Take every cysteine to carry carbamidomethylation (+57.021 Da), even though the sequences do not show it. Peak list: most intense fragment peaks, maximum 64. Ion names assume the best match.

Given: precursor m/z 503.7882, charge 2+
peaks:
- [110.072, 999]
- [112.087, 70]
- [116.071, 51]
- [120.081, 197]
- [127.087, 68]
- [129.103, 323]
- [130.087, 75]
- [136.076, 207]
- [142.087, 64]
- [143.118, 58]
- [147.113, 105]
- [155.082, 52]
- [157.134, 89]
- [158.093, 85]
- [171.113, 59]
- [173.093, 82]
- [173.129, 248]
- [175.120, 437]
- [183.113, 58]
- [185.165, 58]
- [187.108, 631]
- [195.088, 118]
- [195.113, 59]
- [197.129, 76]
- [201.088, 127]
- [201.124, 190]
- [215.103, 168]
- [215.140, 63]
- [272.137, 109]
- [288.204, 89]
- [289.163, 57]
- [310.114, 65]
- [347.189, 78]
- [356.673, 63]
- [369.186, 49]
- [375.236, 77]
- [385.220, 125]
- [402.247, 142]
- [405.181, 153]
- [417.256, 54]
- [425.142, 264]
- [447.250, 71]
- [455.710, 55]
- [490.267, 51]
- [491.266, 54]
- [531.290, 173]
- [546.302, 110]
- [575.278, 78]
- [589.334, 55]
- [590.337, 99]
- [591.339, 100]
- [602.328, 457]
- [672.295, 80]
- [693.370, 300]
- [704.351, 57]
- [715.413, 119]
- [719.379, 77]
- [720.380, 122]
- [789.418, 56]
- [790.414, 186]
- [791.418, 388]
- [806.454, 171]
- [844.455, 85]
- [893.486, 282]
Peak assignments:
112.087 → immonium R-NH3
120.081 → immonium F
158.093 → y1-NH3
173.129 → a2
175.120 → y1
183.113 → b2-H2O
201.124 → b2
347.189 → y5²⁺
417.256 → y3
447.250 → y7²⁺
546.302 → y4
693.370 → y5
806.454 → y6
893.486 → y7
Possible peptides: {"ISLFENKR": 0.99}
Share of listed intensity explained: 25%
Backbone bonds with an ion: 6 of 7
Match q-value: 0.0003
Protein: Beta/gamma crystallin domain-containing protein 1 (CRYBG1, Q9Y4K1)
Residues: 681-688
Order not fixed by the main ion series: N6-K7

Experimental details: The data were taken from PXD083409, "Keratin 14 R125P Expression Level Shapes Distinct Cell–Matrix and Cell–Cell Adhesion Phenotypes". The sample was prepared from Homo sapiens. The sample: material: integrin adhesion complexes from keratinocytes; time: 72 h culture; extract: DTBP-crosslinked integrin adhesion complex isolation, in-gel trypsin digestion. The protease here was trypsin. The peptides were measured on Q Exactive HF.